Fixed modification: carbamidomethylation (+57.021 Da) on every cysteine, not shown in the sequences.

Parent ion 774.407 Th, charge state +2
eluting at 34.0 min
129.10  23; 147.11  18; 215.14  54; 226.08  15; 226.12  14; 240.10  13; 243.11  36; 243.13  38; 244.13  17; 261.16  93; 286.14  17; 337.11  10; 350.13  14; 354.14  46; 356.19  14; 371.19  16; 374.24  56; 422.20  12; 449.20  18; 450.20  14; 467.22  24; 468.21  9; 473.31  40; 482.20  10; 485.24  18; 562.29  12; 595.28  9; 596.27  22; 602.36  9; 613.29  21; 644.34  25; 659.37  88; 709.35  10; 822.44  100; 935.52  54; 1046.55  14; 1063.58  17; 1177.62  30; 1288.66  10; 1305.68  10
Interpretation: LEQNQLYGEVINK, probability 0.99
Mods: none
Molecular formula: C68H110N18O23
Intensity explained: 86%
Cleavages seen: 11 of 12
Observed mass: 1546.799 Da
Assigned peaks: 129.10 y1-H2O; 147.11 y1; 215.14 a2; 243.11 internal QN; 243.13 b2; 244.13 y2-NH3; 261.16 y2; 286.14 internal GEV; 350.13 internal YGE; 356.19 internal NQL; 371.19 b3; 374.24 y3; 449.20 internal YGEV; 467.22 b4-H2O; 468.21 b4-NH3; 473.31 y4; 485.24 b4; 595.28 b5-H2O; 596.27 b5-NH3; 602.36 y5; 613.29 b5; 644.34 y11-H2O 2+; 659.37 y6; 709.35 b6-NH3; 822.44 y7; 935.52 y8; 1046.55 y9-NH3; 1063.58 y9; 1177.62 y10; 1288.66 y11-NH3; 1305.68 y11

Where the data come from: Conditions of this sample: run type: standard. Fragmentation mode: HCD. Material: synthetic peptides.